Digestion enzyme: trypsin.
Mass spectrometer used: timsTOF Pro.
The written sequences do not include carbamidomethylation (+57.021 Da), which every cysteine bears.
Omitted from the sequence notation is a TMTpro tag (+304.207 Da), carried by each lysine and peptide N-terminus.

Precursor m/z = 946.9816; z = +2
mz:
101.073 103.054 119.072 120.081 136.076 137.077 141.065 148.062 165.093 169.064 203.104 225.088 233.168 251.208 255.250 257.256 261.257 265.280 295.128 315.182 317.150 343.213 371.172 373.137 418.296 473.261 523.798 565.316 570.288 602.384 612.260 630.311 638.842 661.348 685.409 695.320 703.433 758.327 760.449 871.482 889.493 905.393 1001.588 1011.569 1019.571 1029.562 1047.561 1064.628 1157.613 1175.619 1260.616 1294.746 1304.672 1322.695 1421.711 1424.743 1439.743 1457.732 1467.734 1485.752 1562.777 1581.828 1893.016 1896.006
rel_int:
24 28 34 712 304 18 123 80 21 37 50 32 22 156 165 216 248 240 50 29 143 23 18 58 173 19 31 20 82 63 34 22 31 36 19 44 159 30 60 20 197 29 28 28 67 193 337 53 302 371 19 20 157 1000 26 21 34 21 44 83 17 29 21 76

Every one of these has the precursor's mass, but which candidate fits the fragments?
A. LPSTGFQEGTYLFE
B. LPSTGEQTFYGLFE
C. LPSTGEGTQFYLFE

C - LPSTGEGTQFYLFE.

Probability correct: 0.99
Peak labels: 120.08 = imm(F) | 136.08 = imm(Y) | 148.06 = y1 | 295.13 = y2 | 418.30 = b1 | 602.38 = b3 | 685.41 = b4-H2O | 703.43 = b4 | 760.45 = b5 | 871.48 = b6-H2O | 889.49 = b6 | 1019.57 = a8 | 1029.56 = b8-H2O | 1047.56 = b8 | 1157.61 = b9-H2O | 1175.62 = b9 | 1304.67 = b10-H2O | 1322.70 = b10 | 1467.73 = b11-H2O | 1485.75 = b11 | 1581.83 = b12-NH3